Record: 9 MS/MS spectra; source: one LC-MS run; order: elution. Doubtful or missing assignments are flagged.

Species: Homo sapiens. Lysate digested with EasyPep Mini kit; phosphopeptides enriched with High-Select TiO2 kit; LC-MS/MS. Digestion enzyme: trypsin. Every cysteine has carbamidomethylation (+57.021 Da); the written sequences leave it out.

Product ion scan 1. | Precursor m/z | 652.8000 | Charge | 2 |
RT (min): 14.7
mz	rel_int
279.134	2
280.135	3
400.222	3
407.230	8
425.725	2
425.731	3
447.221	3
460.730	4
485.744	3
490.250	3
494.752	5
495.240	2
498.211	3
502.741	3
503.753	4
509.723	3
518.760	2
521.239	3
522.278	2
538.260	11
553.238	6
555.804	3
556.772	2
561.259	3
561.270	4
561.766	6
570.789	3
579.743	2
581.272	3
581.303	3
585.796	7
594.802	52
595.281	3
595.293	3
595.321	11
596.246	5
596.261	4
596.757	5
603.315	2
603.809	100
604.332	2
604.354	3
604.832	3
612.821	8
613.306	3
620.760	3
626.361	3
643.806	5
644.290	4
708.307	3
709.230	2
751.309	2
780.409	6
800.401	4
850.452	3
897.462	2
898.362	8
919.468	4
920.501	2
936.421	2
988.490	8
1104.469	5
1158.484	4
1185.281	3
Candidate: LSSS[+79.9663]ASREPYK (weak, 60%); or LSS[+79.9663]SASREPYK (very weak, 35%)
Fragment ions under the best match:
mz,ion
407.23,y3+ +PYK
850.45,y7+
425.73,y7++
1104.47,y9+ +SS[+79.9663]
596.26,y10++ +S
898.36,b8+
498.21,b9++ +P
1158.48,b10+ +Y
579.74,b10++
919.47,y8-H3PO4+
503.75,y9-H3PO4++
751.31,b7-H2O+
800.40,b8-H3PO4+
603.81,prec-H3PO4++
644.29,prec-NH3++
596.76,y10++ 13C

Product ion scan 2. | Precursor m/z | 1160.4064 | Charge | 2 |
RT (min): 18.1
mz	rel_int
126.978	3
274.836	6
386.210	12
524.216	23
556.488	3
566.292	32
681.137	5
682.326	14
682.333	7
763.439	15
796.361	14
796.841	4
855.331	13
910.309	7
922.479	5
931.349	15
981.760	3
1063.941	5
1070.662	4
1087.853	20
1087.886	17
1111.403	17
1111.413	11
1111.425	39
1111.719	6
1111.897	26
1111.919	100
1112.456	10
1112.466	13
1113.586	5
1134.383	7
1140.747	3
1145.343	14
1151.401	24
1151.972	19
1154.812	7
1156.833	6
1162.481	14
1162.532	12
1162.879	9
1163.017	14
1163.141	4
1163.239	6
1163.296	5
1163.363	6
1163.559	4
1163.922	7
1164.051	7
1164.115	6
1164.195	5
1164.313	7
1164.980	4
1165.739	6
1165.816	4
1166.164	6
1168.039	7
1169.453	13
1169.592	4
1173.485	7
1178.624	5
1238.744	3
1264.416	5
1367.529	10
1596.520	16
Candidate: KS[+79.9663]LDSDES[+79.9663]EDEEDDYQQK (weak, 50%); or KS[+79.9663]LDS[+79.9663]DESEDEEDDYQQK (very weak, 25%); or KSLDS[+79.9663]DES[+79.9663]EDEEDDYQQK (very weak, 15%)
Fragment ions under the best match:
mz,ion
566.29,y4+
796.36,y6+ +DD
1169.45,y9+ +DEE
524.22,b4+
386.21,y3-NH3+
1367.53,y11-H3PO4+
1087.85,y17-NH3++
910.31,b15-H3PO4++
1111.41,prec-H3PO4++
1151.40,prec-H2O++

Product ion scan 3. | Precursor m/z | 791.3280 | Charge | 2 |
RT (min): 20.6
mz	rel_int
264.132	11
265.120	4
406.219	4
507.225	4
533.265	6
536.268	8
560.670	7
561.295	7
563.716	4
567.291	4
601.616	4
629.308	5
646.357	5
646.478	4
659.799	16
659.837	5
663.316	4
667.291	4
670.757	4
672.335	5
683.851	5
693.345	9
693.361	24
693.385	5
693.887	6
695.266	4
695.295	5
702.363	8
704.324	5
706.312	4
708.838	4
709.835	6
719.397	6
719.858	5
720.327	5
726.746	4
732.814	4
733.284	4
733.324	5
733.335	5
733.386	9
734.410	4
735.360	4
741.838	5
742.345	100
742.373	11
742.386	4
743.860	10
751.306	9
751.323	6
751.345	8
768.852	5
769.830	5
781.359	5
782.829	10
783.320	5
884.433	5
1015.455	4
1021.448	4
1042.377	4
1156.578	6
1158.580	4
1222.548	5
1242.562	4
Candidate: TKDS[+79.9663]GS[+79.9663]ISLQETR (very weak, 30%); or T[+79.9663]KDSGS[+79.9663]ISLQETR (very weak, 30%); or T[+79.9663]KDS[+79.9663]GSISLQETR (very weak, 25%)
Fragment ions under the best match:
mz,ion
533.27,y4+
646.36,y5+ +L
733.39,y6+ +S
751.31,b7-H3PO4+
695.27,b12-H2O++
742.35,prec-H3PO4++
782.83,prec-NH3++

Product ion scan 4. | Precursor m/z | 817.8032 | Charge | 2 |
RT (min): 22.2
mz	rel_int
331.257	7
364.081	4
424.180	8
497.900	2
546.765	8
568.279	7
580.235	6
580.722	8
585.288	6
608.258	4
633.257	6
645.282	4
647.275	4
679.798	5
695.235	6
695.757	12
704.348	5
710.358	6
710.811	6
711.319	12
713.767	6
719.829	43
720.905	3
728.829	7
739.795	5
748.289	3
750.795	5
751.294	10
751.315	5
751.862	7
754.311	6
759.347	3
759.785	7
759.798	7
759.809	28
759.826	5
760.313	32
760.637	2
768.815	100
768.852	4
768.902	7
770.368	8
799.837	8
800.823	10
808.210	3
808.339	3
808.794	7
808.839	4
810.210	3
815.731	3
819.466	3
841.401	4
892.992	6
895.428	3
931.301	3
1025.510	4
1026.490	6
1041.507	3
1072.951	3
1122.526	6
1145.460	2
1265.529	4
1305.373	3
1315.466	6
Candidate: S[+79.9663]SDGSLS[+79.9663]HEEDLAK (very weak, 30%); or S[+79.9663]SDGS[+79.9663]LSHEEDLAK (very weak, 30%); or S[+79.9663]S[+79.9663]DGSLSHEEDLAK (very weak, 15%); or SS[+79.9663]DGS[+79.9663]LSHEEDLAK (very weak, 10%)
Fragment ions under the best match:
mz,ion
704.35,y6+
841.40,y7+ +H
1265.53,y11+
695.76,b13-H3PO4++
768.82,prec-H3PO4++
808.79,prec-H2O++

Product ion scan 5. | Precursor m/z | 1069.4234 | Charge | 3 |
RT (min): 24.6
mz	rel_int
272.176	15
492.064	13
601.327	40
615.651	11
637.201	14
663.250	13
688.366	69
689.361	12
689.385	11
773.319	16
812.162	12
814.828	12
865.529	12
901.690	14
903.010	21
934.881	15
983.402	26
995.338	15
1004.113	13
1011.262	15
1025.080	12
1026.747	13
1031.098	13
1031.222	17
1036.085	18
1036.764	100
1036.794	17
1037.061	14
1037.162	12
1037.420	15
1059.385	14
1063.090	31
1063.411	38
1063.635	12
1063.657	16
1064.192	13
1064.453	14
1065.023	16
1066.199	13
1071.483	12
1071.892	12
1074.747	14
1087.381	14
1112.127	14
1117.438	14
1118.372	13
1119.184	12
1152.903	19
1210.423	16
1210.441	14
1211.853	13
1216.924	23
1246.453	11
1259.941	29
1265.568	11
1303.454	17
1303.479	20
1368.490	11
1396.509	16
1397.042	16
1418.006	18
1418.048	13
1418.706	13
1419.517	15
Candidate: no peptide assigned

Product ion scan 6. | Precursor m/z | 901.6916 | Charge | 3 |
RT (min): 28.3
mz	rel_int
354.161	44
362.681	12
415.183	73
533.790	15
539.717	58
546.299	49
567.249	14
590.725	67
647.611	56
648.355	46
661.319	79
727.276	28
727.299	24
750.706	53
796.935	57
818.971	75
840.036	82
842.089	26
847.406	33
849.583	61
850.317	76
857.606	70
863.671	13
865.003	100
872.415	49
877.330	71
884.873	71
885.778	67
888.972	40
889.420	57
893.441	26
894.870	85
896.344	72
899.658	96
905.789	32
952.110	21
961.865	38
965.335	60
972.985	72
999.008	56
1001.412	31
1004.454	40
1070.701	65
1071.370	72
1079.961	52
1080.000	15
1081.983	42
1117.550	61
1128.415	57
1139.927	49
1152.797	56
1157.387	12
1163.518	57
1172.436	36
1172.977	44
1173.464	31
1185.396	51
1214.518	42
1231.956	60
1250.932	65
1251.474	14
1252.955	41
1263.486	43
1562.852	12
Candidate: S[+79.9663]LGKDGSLEDDEDEEDDLDEGVGGK (weak, 50%); or SLGKDGS[+79.9663]LEDDEDEEDDLDEGVGGK (very weak, 35%)
Fragment ions under the best match:
mz,ion
546.30,y6+
661.32,y7+ +D
889.42,y9+ +DL
1004.45,y10+ +D
567.25,y11++ +E
850.32,b15++
965.34,b17++ +DD
1172.44,b21++
872.42,y9-NH3+
590.73,b11-NH3++
1172.98,b22-H3PO4++

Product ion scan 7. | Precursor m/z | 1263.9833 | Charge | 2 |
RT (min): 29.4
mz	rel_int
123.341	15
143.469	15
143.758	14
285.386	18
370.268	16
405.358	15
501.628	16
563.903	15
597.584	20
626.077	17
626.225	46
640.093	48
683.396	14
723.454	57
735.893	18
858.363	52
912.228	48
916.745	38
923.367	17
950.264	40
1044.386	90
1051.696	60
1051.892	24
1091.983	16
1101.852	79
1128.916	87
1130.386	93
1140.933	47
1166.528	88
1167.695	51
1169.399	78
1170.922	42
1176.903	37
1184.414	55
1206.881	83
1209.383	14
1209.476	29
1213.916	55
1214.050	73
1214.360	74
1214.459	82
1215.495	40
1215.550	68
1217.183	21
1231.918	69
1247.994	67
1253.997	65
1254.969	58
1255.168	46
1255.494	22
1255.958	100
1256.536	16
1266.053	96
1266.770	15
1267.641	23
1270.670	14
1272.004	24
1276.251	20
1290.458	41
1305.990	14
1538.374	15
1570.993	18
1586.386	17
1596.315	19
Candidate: NSSQQDNSSRES[+79.9663]PSLEDEET[+79.9663]K (very weak, 15%); or NSSQQDNSS[+79.9663]RESPSLEDEET[+79.9663]K (very weak, 10%); or NS[+79.9663]SQQDNSSRESPSLEDEET[+79.9663]K (very weak, 10%); or NSS[+79.9663]QQDNSSRESPSLEDEET[+79.9663]K (very weak, 5%)
Fragment ions under the best match:
mz,ion
1215.50,b11-H2O+
1254.97,prec-H2O++

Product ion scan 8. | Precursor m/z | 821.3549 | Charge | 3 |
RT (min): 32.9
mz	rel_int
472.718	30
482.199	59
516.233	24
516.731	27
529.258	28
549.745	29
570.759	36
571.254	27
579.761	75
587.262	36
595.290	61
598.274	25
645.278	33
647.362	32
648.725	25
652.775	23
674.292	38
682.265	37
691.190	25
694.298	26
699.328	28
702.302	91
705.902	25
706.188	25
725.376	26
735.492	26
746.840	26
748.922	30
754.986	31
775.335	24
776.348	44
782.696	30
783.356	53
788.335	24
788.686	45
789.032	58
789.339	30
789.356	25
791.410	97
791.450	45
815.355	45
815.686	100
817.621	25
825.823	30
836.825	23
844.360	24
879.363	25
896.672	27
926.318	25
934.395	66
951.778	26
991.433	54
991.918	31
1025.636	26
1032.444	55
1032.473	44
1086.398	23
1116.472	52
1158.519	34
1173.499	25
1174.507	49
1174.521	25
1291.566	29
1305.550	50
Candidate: SRWDETPASQMGGST[+79.9663]PVLT[+79.9663]PGK (moderate, 75%); or SRWDETPASQMGGS[+79.9663]TPVLT[+79.9663]PGK (very weak, 25%)
Fragment ions under the best match:
mz,ion
482.20,y4+
595.29,y5+ +L
791.41,y7+ +PV
1116.47,y10+ +GST[+79.9663]
1173.50,y11+ +G
587.26,y11++
652.78,y12++ +M
844.36,y16++
674.29,b5+
775.34,b6+ +T
1158.52,b10+
579.76,b10++
645.28,b11++ +M
702.30,b13++ +GG
934.40,b17++
549.75,y10-H2O++
746.84,y15-H3PO4++
570.76,b10-H2O++
571.25,b10-NH3++
1032.44,b19-H3PO4++
788.69,prec-H3PO4+++
815.36,prec-H2O+++
815.69,prec-NH3+++

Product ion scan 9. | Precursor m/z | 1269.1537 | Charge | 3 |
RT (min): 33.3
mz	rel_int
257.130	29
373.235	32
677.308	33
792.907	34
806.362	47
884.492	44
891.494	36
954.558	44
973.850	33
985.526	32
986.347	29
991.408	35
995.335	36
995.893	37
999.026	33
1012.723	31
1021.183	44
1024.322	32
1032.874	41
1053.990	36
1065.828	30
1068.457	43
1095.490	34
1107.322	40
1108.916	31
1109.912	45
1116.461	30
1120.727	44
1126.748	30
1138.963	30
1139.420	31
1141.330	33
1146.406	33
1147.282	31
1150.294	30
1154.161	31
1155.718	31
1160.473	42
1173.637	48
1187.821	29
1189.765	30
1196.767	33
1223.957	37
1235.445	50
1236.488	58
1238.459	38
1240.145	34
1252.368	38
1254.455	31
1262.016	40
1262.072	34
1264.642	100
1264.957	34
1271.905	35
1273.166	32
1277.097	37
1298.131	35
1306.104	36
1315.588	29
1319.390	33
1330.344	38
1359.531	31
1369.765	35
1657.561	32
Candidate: GEKEEEEEEEEEINIYAVT[+79.9663]EEES[+79.9663]DEEGSQEK (weak, 45%); or GEKEEEEEEEEEINIY[+79.9663]AVTEEES[+79.9663]DEEGSQEK (very weak, 10%)
Fragment ions under the best match:
mz,ion
677.31,y6+
806.36,y7+ +E
995.34,y16++
1108.92,y18++ +NI
1359.53,b22++
986.35,y16-H2O++
1116.46,y19-H3PO4++
1236.49,prec-H3PO4+++